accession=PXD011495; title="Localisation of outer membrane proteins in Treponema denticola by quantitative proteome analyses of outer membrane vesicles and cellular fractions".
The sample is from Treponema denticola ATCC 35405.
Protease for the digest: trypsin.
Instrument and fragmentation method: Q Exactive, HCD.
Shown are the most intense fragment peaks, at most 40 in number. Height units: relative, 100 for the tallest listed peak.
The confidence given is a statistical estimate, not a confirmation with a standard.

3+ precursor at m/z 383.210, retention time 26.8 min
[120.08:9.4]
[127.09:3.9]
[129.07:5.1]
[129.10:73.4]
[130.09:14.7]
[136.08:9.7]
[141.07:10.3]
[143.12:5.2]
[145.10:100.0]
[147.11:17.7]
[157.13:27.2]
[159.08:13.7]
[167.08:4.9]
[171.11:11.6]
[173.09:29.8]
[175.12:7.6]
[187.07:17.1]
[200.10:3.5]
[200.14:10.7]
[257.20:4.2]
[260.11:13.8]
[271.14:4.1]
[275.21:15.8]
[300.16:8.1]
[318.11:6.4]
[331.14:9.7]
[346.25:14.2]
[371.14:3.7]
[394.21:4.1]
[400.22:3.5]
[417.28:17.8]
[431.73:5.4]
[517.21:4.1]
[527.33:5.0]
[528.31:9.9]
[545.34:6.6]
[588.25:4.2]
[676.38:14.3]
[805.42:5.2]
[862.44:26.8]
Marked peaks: y1 +K 147.11 | y2 +K 275.21 | y3 +A 346.25 | y4 +A 417.28 | y5 +Q 545.34 | y6 +M 676.38 | y7 +E 805.42 | y8 +G 862.44 | y8^2 431.73 | b2 +TA 173.09 | y1-18 129.10 | y1-17 130.09 | y2-18 257.20 | y5-17 528.31 | y7-18^2 394.21 | a2 145.10 | int(IG-28) 143.12 | int(GE-28) 159.08 | int(IG) 171.11 | int(GE) 187.07 | int(QA) 200.10 | int(AK) 200.14 | int(MQ) 260.11 | int(QAA) 271.14 | int(IGE) 300.16 | int(GEM) 318.11 | int(MQA) 331.14
Putative IDs: {"TAIGEMQAAKK": 0.99}
Matched intensity: 82%
Backbone bonds with an ion: 9 of 10
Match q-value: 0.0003
From protein: Pyruvate ferredoxin/flavodoxin oxidoreductase family protein (TDE_0665, Q73PY0)
Measured neutral mass: 1146.608 Da